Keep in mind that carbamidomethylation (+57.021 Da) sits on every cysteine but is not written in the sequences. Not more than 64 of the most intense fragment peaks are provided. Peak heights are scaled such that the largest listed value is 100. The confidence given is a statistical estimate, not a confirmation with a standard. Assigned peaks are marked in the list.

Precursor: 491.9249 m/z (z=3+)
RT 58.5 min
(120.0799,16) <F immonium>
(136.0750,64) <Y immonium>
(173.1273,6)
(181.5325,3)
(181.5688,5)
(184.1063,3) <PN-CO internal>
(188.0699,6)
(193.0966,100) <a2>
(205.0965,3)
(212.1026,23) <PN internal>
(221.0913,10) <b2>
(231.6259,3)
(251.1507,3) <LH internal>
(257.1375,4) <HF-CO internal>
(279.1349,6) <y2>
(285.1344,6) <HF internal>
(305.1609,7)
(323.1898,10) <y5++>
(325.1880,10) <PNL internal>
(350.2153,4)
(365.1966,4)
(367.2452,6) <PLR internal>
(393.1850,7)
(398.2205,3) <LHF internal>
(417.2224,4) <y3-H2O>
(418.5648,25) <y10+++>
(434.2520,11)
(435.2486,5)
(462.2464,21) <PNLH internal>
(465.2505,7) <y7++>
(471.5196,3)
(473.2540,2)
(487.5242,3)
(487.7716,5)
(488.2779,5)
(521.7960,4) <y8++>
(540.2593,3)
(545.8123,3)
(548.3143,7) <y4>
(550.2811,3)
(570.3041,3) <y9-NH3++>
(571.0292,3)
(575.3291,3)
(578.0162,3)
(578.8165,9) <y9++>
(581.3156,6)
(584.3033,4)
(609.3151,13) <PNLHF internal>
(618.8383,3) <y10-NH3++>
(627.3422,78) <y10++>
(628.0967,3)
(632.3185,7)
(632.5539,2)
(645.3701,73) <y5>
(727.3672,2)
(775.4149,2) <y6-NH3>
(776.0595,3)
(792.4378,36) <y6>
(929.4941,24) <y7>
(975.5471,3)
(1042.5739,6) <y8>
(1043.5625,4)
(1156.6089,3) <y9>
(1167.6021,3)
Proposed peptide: GYPNLHFPLRPY
Match probability: 0.99
Other contenders: none
Modifications: none; Elemental formula: C72H100N18O16; Error: -2.4 ppm; Share of listed intensity explained: 81%; Backbone bonds with an ion: 8 of 11; Source protein: Opiorphin prepropeptide (OPRPN, Q99935)

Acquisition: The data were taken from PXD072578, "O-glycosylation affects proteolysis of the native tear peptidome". Taxonomy: Homo sapiens. Tear proteins reduced (DTT) and alkylated (IAA), passed through 10 kDa filter; filtrate peptides desalted on Strata-X SPE; nanoLC on Ultimate3000 with Orbitrap Eclipse, HCD-product-dependent ETD/EThcD; Byonic search. Sample details: material: tear fluid; extract: endogenous peptides (10 kDa filtrate). Peptides analyzed as is, no protease digest. Which instrument and fragmentation? Orbitrap Eclipse and HCD.